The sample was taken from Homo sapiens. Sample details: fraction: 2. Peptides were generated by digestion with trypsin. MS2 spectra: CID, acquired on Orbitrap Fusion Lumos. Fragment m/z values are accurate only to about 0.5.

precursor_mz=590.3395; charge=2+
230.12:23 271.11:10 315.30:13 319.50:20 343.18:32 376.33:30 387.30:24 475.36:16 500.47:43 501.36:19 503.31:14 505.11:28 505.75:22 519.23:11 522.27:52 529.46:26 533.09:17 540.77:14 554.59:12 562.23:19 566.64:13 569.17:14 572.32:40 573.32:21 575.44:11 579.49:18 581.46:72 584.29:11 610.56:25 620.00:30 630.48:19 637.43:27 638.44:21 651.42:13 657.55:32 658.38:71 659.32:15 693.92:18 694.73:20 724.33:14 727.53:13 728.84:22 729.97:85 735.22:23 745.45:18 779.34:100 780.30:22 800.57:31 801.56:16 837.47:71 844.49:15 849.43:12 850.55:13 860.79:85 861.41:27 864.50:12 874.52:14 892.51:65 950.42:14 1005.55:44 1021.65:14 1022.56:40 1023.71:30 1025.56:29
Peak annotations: 315.30 = a1, 343.18 = b1, 522.27 = y4, 529.46 = b2, 581.46 = prec-H2O++, 630.48 = a3, 651.42 = y5, 658.38 = b3, 659.32 = b3 13C, 745.45 = b4, 837.47 = y6, 864.50 = a5, 874.52 = b5-H2O, 892.51 = b5, 1005.55 = b6
Match: (+229.16)-LWESFIR (confidence 0.99)
Modified residues: a TMT 6/10/11-plex tag on the N-terminus
Precursor mass error: -0.5 ppm
Intensity explained: 30%
Backbone bonds with an ion: 6 of 6
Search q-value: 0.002
Taxon: Homo sapiens
Precursor neutral mass: 1178.664 Da
Residues whose order the peaks leave open: none